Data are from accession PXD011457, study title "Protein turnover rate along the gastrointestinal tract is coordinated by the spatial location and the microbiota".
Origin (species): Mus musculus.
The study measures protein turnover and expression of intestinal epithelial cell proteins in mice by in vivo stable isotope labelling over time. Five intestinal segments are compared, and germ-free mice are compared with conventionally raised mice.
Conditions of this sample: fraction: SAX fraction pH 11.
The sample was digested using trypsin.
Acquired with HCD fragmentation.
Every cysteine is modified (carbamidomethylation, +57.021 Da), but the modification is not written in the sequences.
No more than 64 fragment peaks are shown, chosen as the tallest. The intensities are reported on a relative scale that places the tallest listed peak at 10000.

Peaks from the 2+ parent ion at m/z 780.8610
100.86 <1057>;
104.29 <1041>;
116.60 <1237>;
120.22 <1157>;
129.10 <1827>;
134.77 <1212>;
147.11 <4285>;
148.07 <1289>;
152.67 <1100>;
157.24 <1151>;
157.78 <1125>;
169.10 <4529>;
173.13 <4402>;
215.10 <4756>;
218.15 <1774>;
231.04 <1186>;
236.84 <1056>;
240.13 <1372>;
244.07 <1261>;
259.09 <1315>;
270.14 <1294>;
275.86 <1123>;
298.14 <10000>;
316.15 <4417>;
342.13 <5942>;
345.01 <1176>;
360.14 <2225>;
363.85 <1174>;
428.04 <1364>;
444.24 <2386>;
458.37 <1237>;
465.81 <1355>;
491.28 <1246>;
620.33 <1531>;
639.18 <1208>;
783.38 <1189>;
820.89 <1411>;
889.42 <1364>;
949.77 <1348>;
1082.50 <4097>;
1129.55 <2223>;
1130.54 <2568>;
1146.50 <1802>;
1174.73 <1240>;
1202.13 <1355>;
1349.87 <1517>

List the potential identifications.
VDTVSM(ox)EYESSVAK (very high, 99%)

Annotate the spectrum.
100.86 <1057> ?;
104.29 <1041> ?;
116.60 <1237> ?;
120.22 <1157> ?;
129.10 <1827> y1-18;
134.77 <1212> ?;
147.11 <4285> y1;
148.07 <1289> ?;
152.67 <1100> ?;
157.24 <1151> ?;
157.78 <1125> ?;
169.10 <4529> ?;
173.13 <4402> ?;
215.10 <4756> b2;
218.15 <1774> y2;
231.04 <1186> ?;
236.84 <1056> ?;
240.13 <1372> ?;
244.07 <1261> ?;
259.09 <1315> ?;
270.14 <1294> ?;
275.86 <1123> ?;
298.14 <10000> b3-18;
316.15 <4417> b3;
342.13 <5942> ?;
345.01 <1176> ?;
360.14 <2225> ?;
363.85 <1174> ?;
428.04 <1364> ?;
444.24 <2386> ?;
458.37 <1237> ?;
465.81 <1355> ?;
491.28 <1246> y5;
620.33 <1531> y6;
639.18 <1208> ?;
783.38 <1189> y7;
820.89 <1411> ?;
889.42 <1364> ?;
949.77 <1348> ?;
1082.50 <4097> y10-64;
1129.55 <2223> ?;
1130.54 <2568> ?;
1146.50 <1802> y10;
1174.73 <1240> ?;
1202.13 <1355> ?;
1349.87 <1517> ?

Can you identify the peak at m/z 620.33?
The peak at m/z 620.33 is y6: the last 6 residues (ESSVAK), charge 1+.

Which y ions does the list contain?
y1, y2, y5, y6, y7 and y10.

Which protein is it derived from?
Beta-1,4 N-acetylgalactosaminyltransferase 2 (B4galnt2, Q09199), residues 228 to 241.

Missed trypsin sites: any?
The peptide contains none.